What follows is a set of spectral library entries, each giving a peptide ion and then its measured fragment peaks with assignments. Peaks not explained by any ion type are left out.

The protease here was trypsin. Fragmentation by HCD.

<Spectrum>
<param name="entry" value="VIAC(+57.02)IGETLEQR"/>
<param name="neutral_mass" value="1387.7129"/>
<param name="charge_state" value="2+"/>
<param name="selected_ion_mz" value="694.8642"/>
<masses>101.071 102.055 112.087 133.043 158.093 175.119 185.165 187.072 187.144 197.128 203.102 204.080 213.087 213.160 215.139 231.096 232.075 246.126 270.108 274.122 284.196 286.150 288.119 303.177 345.159 432.217 646.349 775.392 832.415 945.498 1105.536 1176.571</masses>
<heights>9.9 7.9 5.0 14.4 8.3 29.4 100.0 5.0 7.3 4.4 12.0 5.9 6.6 55.2 9.4 12.0 25.5 13.6 4.4 4.4 7.7 7.1 7.0 24.9 6.0 5.2 13.5 5.1 35.9 14.9 9.1 18.7</heights>
<label>"imm(Q)" "imm(E)" "imm(R-NH3)" "imm(C(cam))" "y_1-NH3" "y_1" "a_2" "GE internal" "TL-CO internal" "TL-H2O internal" "ET-CO internal" "AC(+57.02)-CO internal" "ET-H2O internal" "b_2" "TL internal" "ET internal" "AC(+57.02) internal" "C(+57.02)I-CO internal" "GET-H2O internal" "C(+57.02)I internal" "b_3" "y_2-NH3" "GET internal" "y_2" "IAC(+57.02) internal" "y_3" "y_5" "y_6" "y_7" "y_8" "y_9" "y_10"</label>
</Spectrum>
ID confidence: 0.99

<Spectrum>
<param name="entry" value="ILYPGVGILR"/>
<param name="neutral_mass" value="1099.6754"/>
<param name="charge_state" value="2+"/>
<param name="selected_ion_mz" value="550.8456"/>
<masses>86.097 112.087 127.087 136.076 155.081 158.092 175.119 199.180 214.119 227.175 254.149 271.175 288.203 311.172 356.229 424.256 458.307 557.378 614.398 694.426 711.451 874.517</masses>
<heights>100.0 2.9 3.3 34.6 7.1 2.8 15.6 30.3 1.7 19.1 3.0 3.2 5.6 3.5 8.5 2.3 5.0 2.6 9.6 1.9 25.6 6.9</heights>
<label>"imm(L/I)" "imm(R-NH3)" "PG-CO internal" "imm(Y)" "PG internal" "y_1-NH3" "y_1" "a_2" "GVG internal" "b_2" "PGV internal" "y_2-NH3" "y_2" "PGVG internal" "y_7^2+" "PGVGI internal" "y_4" "y_5" "y_6" "y_7-NH3" "y_7" "y_8"</label>
</Spectrum>
ID confidence: 0.99

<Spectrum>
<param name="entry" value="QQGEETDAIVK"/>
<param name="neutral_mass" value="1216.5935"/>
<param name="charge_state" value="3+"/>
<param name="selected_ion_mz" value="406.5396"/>
<masses>86.097 88.040 101.071 102.055 129.102 130.086 147.113 228.170 239.114 240.097 246.181 257.124 288.117 296.134 297.118 300.155 314.143 359.264 425.177 430.302 443.186 545.331 554.222</masses>
<heights>100.0 14.4 16.8 44.3 68.2 28.5 44.8 5.4 13.0 16.4 25.7 7.9 6.9 5.8 10.7 12.1 4.6 6.4 7.8 8.3 4.7 7.1 3.9</heights>
<label>"imm(L/I)" "imm(D)" "a_1" "imm(E)" "y_1-H2O" "y_1-NH3" "y_1" "y_2-H2O" "b_2-H2O" "b_2-NH3" "y_2" "b_2" "TDA internal" "b_3-H2O" "b_3-NH3" "DAI internal" "b_3" "y_3" "b_4-H2O" "y_4" "b_4" "y_5" "b_5-H2O"</label>
</Spectrum>
ID confidence: 0.99

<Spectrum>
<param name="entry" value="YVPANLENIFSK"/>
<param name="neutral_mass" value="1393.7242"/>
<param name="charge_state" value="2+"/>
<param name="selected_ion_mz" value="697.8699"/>
<masses>102.055 120.081 129.102 130.087 136.076 147.113 234.145 235.143 263.139 283.140 348.192 357.179 381.212 396.224 471.217 494.298 608.336 639.308 737.381 964.515 1035.544</masses>
<heights>4.1 51.2 23.7 11.6 100.0 18.5 12.9 35.0 3.9 18.4 9.5 5.6 10.5 3.8 4.2 8.5 3.8 4.4 4.3 5.6 5.9</heights>
<label>"imm(E)" "imm(F)" "y_1-H2O" "y_1-NH3" "imm(Y)" "y_1" "y_2" "a_2" "b_2" "PAN internal" "IFS internal" "NLE internal" "y_3" "PANL internal" "NLEN internal" "y_4" "y_5" "PANLEN internal" "y_6" "y_8" "y_9"</label>
</Spectrum>
ID confidence: 0.99

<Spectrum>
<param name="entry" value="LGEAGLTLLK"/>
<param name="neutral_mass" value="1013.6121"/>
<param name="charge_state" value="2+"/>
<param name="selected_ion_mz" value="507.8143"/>
<masses>74.061 84.045 84.081 86.097 102.055 129.102 130.086 143.118 147.113 159.076 171.113 187.071 187.144 197.128 201.087 215.139 242.150 242.187 258.108 260.197 272.160 300.155 343.197 373.281 385.245 474.329 624.335 644.433 715.465 901.535</masses>
<heights>1.4 9.4 9.3 100.0 12.9 9.5 6.1 8.1 9.0 3.3 13.9 5.9 1.9 2.9 2.0 3.8 1.7 1.3 4.1 5.6 3.9 3.9 2.1 3.5 1.4 4.7 1.5 3.9 5.9 5.6</heights>
<label>"imm(T)" "imm(E-H2O)" "imm(K-NH3)" "imm(L/I)" "imm(E)" "y_1-H2O" "y_1-NH3" "a_2" "y_1" "GE-CO internal" "b_2" "GE internal" "LT-CO internal" "LT-H2O internal" "EA internal" "LT internal" "AGL internal" "y_2-H2O" "GEA internal" "y_2" "a_3" "b_3" "AGLT internal" "y_3" "GLTL internal" "y_4" "b_7-H2O" "y_6" "y_7" "y_9"</label>
</Spectrum>
ID confidence: 0.99